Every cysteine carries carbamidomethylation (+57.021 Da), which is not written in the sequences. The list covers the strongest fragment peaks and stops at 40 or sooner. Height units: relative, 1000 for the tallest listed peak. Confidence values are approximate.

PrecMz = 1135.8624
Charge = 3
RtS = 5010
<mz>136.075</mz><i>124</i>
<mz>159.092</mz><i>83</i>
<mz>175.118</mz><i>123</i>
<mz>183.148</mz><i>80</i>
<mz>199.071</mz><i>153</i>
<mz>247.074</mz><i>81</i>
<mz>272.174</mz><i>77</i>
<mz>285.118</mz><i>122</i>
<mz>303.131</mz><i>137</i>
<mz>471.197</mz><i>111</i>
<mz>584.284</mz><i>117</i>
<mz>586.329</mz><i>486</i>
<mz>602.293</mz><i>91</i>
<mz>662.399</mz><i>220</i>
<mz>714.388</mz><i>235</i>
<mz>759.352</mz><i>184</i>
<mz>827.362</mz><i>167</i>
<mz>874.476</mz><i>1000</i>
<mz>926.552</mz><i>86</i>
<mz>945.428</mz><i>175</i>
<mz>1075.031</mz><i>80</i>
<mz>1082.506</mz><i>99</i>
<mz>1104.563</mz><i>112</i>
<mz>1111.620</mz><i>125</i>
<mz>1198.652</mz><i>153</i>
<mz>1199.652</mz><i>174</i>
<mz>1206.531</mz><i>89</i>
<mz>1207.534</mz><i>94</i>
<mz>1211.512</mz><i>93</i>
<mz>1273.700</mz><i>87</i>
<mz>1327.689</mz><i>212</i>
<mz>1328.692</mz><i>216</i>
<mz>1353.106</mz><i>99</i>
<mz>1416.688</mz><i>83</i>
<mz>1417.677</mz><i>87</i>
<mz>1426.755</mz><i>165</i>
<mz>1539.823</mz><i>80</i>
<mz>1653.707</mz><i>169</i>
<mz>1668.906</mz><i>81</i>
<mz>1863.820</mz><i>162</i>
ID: SNTWLVPSPVSESASPLPTEDEHWGGNGGGQGR
Match confidence: highly likely, 90%
Mods: none
Calculated monoisotopic mass: 3404.5658 Da
Mass error: -0.1 ppm
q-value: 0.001
Order not fixed by the main ion series: S1-T3, W4-L5, P7-S15, P16-L17, P18-D21, G25-G32
Interpreted peaks:
y1 175.12
y9 759.35
y10 945.43
y11 1082.51
y12 1211.51
y16 1653.71
y16^2 827.36
y18 1863.82
y27^2 1353.11
b3 303.13
b5 602.29
b3-H2O 285.12
b4-H2O 471.20
b5-H2O 584.28
Imm-W 159.09

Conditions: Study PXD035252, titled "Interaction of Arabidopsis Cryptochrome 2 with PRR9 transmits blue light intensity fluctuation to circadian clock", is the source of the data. Species of origin: Arabidopsis thaliana. Recorded for this sample: genotype: PRR9:PRR9-GFP transgenic; material: seedlings; treatment: blue light 40 µmol m-2 s-1; time: 5 h blue light from ZT0 (ZT5); medium: MS medium with 3% sucrose; extract: GFP-Trap immunoprecipitation of PRR9-GFP, on-bead trypsin digest. The enzyme used for digestion was trypsin. Acquired on Orbitrap Fusion Lumos with HCD.